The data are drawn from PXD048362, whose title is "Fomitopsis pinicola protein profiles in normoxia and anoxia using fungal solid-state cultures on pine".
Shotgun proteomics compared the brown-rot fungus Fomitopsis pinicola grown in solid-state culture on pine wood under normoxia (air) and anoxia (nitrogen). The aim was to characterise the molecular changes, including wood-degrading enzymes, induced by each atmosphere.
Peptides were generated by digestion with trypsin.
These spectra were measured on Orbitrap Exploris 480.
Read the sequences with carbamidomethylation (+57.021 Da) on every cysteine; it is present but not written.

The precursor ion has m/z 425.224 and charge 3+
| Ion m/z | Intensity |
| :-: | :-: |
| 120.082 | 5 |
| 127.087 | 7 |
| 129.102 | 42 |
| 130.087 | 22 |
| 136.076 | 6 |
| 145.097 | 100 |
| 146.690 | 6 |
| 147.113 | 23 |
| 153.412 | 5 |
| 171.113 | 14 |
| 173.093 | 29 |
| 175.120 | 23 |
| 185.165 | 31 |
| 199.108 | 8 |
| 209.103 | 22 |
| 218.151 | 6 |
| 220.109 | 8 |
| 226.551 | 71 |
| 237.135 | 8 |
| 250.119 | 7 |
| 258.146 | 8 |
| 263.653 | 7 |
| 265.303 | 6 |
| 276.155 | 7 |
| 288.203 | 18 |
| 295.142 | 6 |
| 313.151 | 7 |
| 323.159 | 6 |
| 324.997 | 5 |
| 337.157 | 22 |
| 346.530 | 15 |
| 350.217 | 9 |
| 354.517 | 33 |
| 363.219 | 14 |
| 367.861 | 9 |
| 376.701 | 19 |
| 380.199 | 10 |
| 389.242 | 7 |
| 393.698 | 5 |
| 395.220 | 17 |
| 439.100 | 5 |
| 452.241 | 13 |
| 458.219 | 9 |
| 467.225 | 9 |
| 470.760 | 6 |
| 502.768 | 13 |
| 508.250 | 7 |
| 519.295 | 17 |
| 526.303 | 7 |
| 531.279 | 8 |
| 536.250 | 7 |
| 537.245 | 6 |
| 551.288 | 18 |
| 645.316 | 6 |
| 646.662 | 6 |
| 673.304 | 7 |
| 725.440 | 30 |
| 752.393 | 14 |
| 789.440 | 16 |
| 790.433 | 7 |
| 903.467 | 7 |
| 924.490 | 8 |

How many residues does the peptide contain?
Residues: 11.

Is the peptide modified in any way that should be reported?
Yes. On the peptide: oxidation on M7.

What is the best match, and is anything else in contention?
TAPTNPM[Oxidation]KELR (confidence 99%)

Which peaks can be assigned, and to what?
a2 at 145.10 | b2 at 173.09 | y1 at 175.12 | y2 at 288.20 | internal-PTN-H2O at 295.14 | internal-PTN at 313.15 | y6-CH4SO++ at 363.22 | y9+++ at 367.86 | y6++ at 395.22 | y7++ at 452.24 | b5-H2O at 467.23 | y8++ at 502.77 | y9-CH4SO++ at 519.30 | y9++ at 551.29 | y6 at 789.44 | y7 at 903.47